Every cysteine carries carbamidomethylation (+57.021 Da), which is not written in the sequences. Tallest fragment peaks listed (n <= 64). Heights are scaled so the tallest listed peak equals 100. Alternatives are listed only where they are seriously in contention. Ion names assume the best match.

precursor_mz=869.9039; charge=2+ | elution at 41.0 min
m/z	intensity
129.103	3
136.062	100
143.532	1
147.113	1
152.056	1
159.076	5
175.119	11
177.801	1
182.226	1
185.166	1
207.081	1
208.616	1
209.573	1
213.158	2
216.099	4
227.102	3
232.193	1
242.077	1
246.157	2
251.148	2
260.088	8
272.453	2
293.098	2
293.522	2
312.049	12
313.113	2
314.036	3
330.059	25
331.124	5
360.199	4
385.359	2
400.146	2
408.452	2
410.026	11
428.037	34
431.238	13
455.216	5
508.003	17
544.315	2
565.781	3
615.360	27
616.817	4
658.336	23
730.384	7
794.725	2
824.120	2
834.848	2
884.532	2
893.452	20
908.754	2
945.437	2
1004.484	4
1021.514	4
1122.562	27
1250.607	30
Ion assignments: y1 +R = 175.119; y2 +A = 246.157; y3 +N = 360.199; y4 +A = 431.238; y5 +L = 544.315; y6 +A = 615.360; y7 +D = 730.384; y8 +Y = 893.452; y9 +Q = 1021.514; y10 +T = 1122.562; y12 +GA = 1250.607; b2 +AS = 159.076; b3 +G = 216.099; b4 +D = 331.124; y9-NH3 = 1004.484; b4-H2O = 313.113; b5-H2O = 400.146; SGD-H2O internal = 242.077; SGD internal = 260.088
Candidates, best first: {"ASGDSAGATQYDALANAR": "99%"}
Theoretical neutral mass: 1737.7918 Da | Cleavages seen: 14 of 17 | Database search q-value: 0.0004 | Measured neutral mass: 1737.793 Da | Order taken from the database: A1-S2, S5-A6, G7-A8

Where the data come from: Runs appear to be phosphoproteomic analyses (HAMMOC phosphopeptide enrichment) of Klebsiella pneumoniae and a magA-related sample. Cleaved with trypsin.